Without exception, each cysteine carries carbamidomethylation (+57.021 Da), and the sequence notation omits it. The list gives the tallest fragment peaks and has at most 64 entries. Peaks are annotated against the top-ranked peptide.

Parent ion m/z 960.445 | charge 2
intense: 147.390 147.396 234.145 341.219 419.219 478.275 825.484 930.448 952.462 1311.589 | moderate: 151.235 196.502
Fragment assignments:
mz,ion
234.145,y2 +SK
1311.589,y13
341.219,b3 +LVQ
478.275,b4 +H
Peptide: LVQHMSASDDAEASMISK (60%)
Observed mass: 1918.875 Da

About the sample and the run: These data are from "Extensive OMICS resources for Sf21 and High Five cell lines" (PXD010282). The study covers Spodoptera frugiperda and Trichoplusia ni. Sample conditions: strain: High Five; material: cells; extract: tryptic peptides, high pH reversed-phase prefractionated; method: MaxQuant Andromeda peak list, HCD FTMS. The proteins had been digested by trypsin. Processing: isotope clusters collapsed and converted to charge 1; other peaks left as measured.